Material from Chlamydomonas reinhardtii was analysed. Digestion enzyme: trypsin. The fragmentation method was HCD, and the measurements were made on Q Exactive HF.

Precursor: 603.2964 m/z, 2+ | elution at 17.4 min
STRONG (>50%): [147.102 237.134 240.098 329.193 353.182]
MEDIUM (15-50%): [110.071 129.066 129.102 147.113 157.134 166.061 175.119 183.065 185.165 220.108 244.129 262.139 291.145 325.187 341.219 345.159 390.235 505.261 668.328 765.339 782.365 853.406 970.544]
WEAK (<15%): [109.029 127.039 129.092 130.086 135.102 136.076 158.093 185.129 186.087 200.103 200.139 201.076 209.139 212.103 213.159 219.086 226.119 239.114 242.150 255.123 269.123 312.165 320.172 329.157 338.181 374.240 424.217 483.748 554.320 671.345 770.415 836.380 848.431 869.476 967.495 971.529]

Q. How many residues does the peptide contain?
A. Residues: 10.

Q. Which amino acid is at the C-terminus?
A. Residue: lysine (K).

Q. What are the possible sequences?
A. [Gln->pyro-Glu]-QQLANYDKDK
P(correct): 0.99
Alternatives: none

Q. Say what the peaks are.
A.
- y1, 147.113
- y2, 262.139
- y3, 390.235
- y4, 505.261
- y5, 668.328
- y6, 782.365
- y7, 853.406
- y8++, 483.748
- b2, 240.098
- b3, 353.182
- b4, 424.217
- y1-H2O, 129.102
- y1-NH3, 130.086
- y2-H2O, 244.129
- y6-NH3, 765.339
- y7-NH3, 836.380
- a2, 212.103
- a3, 325.187
- immonium Y, 136.076

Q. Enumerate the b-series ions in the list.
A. b2, b3 and b4.

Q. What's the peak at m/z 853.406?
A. m/z: 853.406 | Ion: y7 | Description: the last 7 residues (ANYDKDK), charge 1+

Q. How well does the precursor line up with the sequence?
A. The calculated m/z equals 603.2935; accordingly, the error equals +4.8 ppm.

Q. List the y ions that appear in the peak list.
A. y1, y2, y3, y4, y5, y6, y7 and y8.